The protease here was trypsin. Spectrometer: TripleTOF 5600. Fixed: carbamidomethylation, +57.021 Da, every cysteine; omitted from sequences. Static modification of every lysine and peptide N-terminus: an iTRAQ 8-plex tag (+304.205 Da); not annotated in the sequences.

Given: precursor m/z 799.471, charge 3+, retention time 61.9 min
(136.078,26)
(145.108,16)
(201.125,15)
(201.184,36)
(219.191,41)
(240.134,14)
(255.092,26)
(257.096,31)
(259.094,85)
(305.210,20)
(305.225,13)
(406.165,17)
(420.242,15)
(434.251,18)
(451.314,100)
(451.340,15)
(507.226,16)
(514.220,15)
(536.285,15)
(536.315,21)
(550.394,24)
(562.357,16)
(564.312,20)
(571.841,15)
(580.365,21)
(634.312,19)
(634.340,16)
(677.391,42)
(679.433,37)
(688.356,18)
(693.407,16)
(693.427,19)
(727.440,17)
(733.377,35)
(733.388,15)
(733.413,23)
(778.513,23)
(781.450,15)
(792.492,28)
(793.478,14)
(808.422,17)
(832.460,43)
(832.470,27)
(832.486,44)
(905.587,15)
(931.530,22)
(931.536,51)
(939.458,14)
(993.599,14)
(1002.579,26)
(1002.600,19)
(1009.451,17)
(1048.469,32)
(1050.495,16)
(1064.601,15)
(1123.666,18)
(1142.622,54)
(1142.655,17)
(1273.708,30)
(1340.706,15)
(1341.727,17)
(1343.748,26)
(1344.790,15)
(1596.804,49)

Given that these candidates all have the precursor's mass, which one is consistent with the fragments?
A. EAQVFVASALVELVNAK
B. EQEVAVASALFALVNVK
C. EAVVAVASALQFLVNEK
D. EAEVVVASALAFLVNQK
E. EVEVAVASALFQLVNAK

D
The b and y ions that match come to 2 for A, 3 for B, 4 for C, 13 for D and 7 for E.

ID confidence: very high, 99%
Peak assignments:
  305.210 intact tag
  434.251 b1
  451.314 y1
  562.357 y2-NH3
  634.340 b3
  693.427 y3
  733.413 b4
  792.492 y4
  793.478 parent-H2O³⁺
  832.470 b5
  905.587 y5
  931.536 b6
  1002.579 b7
  1123.666 y7
  1142.622 b9-H2O
  1273.708 b10
  1344.790 b11